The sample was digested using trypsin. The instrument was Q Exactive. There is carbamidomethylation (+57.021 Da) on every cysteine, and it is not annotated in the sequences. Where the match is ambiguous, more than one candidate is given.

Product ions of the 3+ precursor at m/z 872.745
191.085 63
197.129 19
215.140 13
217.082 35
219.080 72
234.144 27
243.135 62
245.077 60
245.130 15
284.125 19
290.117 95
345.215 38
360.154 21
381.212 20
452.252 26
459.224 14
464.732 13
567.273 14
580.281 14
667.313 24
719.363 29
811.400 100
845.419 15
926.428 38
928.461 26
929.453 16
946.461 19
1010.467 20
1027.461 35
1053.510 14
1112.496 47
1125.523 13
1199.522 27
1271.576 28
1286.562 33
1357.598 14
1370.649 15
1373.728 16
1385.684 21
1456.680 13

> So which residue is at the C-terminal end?
Residue: lysine (K).

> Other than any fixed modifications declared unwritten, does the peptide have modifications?
No, there is none to report.

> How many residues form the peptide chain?
Residues: 25.

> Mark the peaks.
  234.144 y(2) +SK
  381.212 y(3) +F
  452.252 y(4) +A
  567.273 y(5) +D
  811.400 y(7) +PF
  926.428 y(8) +D
  1112.496 y(10) +GE
  1199.522 y(11) +S
  1286.562 y(12) +S
  1357.598 y(13) +A
  845.419 b(8)
  946.461 b(9) +T
  928.461 b(9)-H2O
  929.453 b(9)-NH3
  464.732 b(9)-H2O 2+
  360.154 internal-DPF

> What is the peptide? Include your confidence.
ALKETCAATLEAASSGEDPFDAFSK, probability 99%

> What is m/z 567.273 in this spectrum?
The peak at m/z 567.273 belongs to y(5), i.e. the last 5 residues (DAFSK), charge 1+.

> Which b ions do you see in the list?
b8 and b9.

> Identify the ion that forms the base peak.
The peak at m/z 811.400 is the ion y(7), which here means the last 7 residues (PFDAFSK), charge 1+.